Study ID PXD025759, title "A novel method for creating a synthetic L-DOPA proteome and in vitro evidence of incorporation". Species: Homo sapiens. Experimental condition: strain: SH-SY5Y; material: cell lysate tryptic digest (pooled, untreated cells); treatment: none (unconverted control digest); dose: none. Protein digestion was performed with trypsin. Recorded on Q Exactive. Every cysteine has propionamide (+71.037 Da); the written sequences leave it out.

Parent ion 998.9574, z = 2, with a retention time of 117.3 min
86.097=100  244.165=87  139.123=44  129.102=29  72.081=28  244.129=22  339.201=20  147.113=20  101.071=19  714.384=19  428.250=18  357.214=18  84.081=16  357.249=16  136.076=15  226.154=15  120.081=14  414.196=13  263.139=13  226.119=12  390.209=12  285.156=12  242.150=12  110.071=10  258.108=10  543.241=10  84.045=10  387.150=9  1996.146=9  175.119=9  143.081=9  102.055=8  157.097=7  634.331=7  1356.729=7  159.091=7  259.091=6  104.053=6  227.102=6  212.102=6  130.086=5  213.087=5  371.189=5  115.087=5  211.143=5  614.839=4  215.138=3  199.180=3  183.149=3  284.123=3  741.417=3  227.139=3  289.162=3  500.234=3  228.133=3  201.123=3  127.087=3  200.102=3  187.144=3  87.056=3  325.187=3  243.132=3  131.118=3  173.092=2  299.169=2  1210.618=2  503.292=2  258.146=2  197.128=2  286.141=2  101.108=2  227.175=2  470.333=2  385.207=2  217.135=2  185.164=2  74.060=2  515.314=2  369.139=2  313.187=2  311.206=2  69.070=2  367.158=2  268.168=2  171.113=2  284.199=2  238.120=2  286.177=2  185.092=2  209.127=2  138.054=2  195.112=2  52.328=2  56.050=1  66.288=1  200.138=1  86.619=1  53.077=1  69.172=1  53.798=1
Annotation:
175.12 → y1
289.16 → y2
390.21 → y3
503.29 → y4
634.33 → y5
157.10 → b1
285.16 → b2
414.20 → b3
543.24 → b4
129.10 → a1
369.14 → QEE-H2O internal
387.15 → QEE internal
74.06 → immonium T
84.05 → immonium E-H2O
86.10 → immonium L/I
87.06 → immonium N
101.07 → immonium Q
102.06 → immonium E
104.05 → immonium M
136.08 → immonium Y
159.09 → immonium W
Ranked matches: {"(carb)-LQEEYWDLQDMLTNR": "more likely than not"}
Measured neutral mass: 1995.900 Da